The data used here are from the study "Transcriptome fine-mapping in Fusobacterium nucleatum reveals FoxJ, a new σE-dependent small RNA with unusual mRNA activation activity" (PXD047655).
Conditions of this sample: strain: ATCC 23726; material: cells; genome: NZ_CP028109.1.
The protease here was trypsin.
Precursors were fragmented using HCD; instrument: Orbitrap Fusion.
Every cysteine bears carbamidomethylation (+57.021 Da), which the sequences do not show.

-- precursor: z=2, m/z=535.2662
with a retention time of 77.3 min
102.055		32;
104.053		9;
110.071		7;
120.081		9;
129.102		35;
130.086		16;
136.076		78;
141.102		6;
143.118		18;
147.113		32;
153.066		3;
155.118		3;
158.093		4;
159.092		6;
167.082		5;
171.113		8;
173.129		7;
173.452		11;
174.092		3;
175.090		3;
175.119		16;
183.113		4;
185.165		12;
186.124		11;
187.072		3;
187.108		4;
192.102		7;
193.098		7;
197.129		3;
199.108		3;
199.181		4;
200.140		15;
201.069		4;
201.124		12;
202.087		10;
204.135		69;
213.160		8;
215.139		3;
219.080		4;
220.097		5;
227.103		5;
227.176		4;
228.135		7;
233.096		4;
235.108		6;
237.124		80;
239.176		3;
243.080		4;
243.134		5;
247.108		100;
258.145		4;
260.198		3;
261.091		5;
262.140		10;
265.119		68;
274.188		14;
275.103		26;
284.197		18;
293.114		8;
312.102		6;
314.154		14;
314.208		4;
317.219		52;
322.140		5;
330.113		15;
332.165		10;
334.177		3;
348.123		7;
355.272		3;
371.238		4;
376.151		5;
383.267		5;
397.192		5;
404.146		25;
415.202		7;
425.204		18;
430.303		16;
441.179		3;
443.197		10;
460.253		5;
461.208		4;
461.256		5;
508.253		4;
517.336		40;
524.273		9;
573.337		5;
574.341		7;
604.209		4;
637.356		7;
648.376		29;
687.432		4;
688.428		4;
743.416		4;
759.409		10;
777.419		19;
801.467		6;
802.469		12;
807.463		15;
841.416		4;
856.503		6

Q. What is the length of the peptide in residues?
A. 9 residues in total.

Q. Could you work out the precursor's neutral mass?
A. 1068.518 Da, calculated as (m/z − 1.00728) × 2.

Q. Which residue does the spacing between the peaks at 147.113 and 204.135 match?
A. It works out to 57.022, which fits glycine (G) (residue mass 57.021).

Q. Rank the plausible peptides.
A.
#1 EYEMSLLGK (confident, 99%)

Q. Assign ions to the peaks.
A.
  147.11 y(1)
  204.14 y(2)
  317.22 y(3)
  430.30 y(4)
  517.34 y(5)
  648.38 y(6)
  777.42 y(7)
  293.11 b(2)
  129.10 y(1)-H2O
  130.09 y(1)-NH3
  186.12 y(2)-H2O
  187.11 y(2)-NH3
  759.41 y(7)-H2O
  275.10 b(2)-H2O
  404.15 b(3)-H2O
  102.06 a(1)
  265.12 a(2)
  143.12 internal-LG-CO
  171.11 internal-LG
  173.13 internal-SL-CO
  183.11 internal-SL-H2O
  199.18 internal-LL-CO
  201.07 internal-MS-H2O
  201.12 internal-SL
  219.08 internal-MS
  227.18 internal-LL
  233.10 internal-EM-CO
  243.08 internal-EM-H2O
  261.09 internal-EM
  284.20 internal-LLG
  314.15 internal-MSL-H2O
  314.21 internal-SLL
  330.11 internal-EMS-H2O
  332.17 internal-MSL
  348.12 internal-EMS
  461.21 internal-EMSL
  104.05 imm. M
  136.08 imm. Y

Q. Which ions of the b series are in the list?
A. b2.

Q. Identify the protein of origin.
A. UDP-N-acetylmuramoyl-tripeptide--D-alanyl-D-alanine ligase (murF, D5RBB5), residues 434 to 442.

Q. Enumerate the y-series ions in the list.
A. y1, y2, y3, y4, y5, y6 and y7.